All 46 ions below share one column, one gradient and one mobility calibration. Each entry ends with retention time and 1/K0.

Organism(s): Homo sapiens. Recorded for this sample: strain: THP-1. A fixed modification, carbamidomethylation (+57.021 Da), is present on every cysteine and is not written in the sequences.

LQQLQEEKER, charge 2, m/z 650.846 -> 1/K0 0.960, RT 7.8 min
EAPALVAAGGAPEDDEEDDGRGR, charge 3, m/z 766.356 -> 1/K0 0.897, RT 32.4 min
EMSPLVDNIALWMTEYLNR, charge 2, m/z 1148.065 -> 1/K0 1.249, RT 95.3 min
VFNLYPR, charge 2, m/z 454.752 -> 1/K0 0.788, RT 45.1 min
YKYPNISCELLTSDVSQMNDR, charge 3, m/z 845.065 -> 1/K0 0.974, RT 70.2 min
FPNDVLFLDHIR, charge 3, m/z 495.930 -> 1/K0 0.796, RT 74.3 min
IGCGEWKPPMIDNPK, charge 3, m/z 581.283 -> 1/K0 0.825, RT 51.1 min
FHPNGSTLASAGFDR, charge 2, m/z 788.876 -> 1/K0 1.031, RT 35.2 min
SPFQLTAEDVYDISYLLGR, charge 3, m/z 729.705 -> 1/K0 0.948, RT 93.9 min
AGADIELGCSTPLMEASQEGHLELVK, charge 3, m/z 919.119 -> 1/K0 1.103, RT 75.8 min
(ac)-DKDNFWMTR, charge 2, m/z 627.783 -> 1/K0 0.910, RT 44.6 min
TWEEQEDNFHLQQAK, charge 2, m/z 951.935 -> 1/K0 1.122, RT 41.5 min
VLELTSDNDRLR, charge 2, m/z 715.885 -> 1/K0 1.015, RT 32.5 min
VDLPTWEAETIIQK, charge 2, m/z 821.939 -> 1/K0 1.072, RT 76.1 min
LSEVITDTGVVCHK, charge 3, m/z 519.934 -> 1/K0 0.810, RT 35.5 min
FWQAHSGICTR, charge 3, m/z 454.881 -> 1/K0 0.731, RT 23.3 min
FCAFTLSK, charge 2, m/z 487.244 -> 1/K0 0.824, RT 46.7 min
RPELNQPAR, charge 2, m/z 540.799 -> 1/K0 0.845, RT 7.1 min
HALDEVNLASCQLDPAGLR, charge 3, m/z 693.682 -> 1/K0 0.881, RT 65.9 min
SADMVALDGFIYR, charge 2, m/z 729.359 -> 1/K0 0.993, RT 78.0 min
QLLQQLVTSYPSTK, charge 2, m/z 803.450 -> 1/K0 1.033, RT 67.1 min
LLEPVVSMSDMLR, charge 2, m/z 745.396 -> 1/K0 1.016, RT 82.4 min
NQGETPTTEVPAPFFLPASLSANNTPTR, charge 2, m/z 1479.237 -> 1/K0 1.398, RT 85.4 min
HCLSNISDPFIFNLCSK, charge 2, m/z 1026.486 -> 1/K0 1.198, RT 76.1 min
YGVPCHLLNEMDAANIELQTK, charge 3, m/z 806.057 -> 1/K0 0.927, RT 74.3 min
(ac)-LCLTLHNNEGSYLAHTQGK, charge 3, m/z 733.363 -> 1/K0 0.991, RT 52.6 min
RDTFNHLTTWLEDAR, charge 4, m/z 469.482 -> 1/K0 0.804, RT 64.5 min
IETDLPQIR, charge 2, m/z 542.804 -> 1/K0 0.855, RT 45.4 min
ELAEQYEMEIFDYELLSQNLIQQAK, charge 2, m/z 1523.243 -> 1/K0 1.447, RT 93.5 min
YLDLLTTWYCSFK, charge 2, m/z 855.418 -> 1/K0 1.104, RT 91.0 min
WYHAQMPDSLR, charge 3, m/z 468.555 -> 1/K0 0.779, RT 42.2 min
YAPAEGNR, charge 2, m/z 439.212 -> 1/K0 0.772, RT 5.8 min
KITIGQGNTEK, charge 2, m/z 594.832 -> 1/K0 0.931, RT 7.5 min
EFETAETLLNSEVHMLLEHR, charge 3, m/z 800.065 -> 1/K0 1.028, RT 88.5 min
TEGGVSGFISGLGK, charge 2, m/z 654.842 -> 1/K0 0.948, RT 65.2 min
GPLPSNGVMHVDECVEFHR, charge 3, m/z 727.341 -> 1/K0 0.955, RT 53.8 min
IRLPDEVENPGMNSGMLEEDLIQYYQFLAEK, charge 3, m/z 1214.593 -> 1/K0 1.132, RT 92.5 min
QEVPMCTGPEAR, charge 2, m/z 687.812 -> 1/K0 0.933, RT 22.4 min
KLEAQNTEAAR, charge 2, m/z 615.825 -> 1/K0 0.884, RT 5.7 min
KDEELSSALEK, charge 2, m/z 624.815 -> 1/K0 0.903, RT 17.3 min
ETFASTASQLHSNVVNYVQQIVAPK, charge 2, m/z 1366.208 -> 1/K0 1.370, RT 85.4 min
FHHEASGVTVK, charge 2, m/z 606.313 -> 1/K0 0.926, RT 6.6 min
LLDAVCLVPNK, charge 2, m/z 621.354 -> 1/K0 0.927, RT 62.9 min
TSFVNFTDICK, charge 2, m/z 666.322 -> 1/K0 0.947, RT 65.1 min
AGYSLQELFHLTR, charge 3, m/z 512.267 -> 1/K0 0.806, RT 78.2 min
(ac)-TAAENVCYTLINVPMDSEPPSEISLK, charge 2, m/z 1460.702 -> 1/K0 1.451, RT 89.0 min